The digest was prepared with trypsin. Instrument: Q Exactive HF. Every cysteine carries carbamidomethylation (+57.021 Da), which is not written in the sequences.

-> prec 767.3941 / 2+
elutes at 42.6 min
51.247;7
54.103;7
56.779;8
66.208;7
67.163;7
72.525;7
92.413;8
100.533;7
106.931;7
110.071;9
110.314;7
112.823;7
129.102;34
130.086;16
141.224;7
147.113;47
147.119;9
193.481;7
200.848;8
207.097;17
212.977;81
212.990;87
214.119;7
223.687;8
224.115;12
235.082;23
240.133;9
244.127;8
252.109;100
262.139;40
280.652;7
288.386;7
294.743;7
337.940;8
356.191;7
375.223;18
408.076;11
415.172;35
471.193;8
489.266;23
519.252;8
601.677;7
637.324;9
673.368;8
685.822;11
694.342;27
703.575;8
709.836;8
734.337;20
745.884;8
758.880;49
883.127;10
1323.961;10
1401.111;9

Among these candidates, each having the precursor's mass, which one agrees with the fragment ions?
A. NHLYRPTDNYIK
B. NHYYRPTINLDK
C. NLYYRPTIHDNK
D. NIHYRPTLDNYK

NHYYRPTINLDK, labeled B. The counts of b and y ions that match are 3 for A, 8 for B, 3 for C and 2 for D.

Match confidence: 99%
Explained peaks: 147.113 = y1+, 262.139 = y2+, 375.223 = y3+, 489.266 = y4+, 252.109 = b2+, 415.172 = b3+, 734.337 = b5+, 694.342 = b11++, 129.102 = y1-H2O+, 130.086 = y1-NH3+, 244.127 = y2-H2O+, 235.082 = b2-NH3+, 685.822 = b11-NH3++, 224.115 = a2+, 758.880 = parent-NH3++, 110.071 = H immonium